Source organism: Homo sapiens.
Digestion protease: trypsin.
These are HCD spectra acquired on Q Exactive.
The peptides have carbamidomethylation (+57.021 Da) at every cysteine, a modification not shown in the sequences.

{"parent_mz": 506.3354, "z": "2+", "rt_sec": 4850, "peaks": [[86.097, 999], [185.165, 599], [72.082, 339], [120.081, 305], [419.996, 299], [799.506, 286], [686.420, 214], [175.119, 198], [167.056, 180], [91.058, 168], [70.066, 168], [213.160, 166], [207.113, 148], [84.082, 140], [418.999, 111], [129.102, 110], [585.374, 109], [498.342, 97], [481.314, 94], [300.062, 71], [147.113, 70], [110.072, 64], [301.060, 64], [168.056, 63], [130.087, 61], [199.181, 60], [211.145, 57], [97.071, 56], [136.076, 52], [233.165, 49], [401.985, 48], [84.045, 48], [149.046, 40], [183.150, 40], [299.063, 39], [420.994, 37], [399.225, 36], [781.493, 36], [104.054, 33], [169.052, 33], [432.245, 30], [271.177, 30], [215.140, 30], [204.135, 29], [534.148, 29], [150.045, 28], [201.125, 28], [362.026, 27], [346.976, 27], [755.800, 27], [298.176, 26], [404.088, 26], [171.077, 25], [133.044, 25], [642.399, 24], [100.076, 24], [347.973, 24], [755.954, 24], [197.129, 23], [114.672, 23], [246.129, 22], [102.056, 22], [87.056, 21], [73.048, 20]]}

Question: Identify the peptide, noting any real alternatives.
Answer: VILTSPLIR
ID confidence: 0.99
Other contenders: none found

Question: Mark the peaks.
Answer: {"70.07": "immonium P", "72.08": "immonium V", "86.10": "immonium L/I", "175.12": "y1", "183.15": "PL-CO internal", "185.17": "a2", "197.13": "LT-H2O internal", "211.15": "PL internal", "213.16": "b2", "215.14": "LT internal", "271.18": "y2-NH3", "298.18": "SPL internal", "399.23": "LTSP internal", "481.31": "y4-NH3", "498.34": "y4", "585.37": "y5", "686.42": "y6", "781.49": "y7-H2O", "799.51": "y7"}

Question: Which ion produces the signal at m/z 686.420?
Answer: For m/z 686.420, the assignment is y6: the last 6 residues (TSPLIR), charge 1+.

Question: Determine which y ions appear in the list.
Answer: y1, y4, y5, y6 and y7.

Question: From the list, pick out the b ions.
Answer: b2.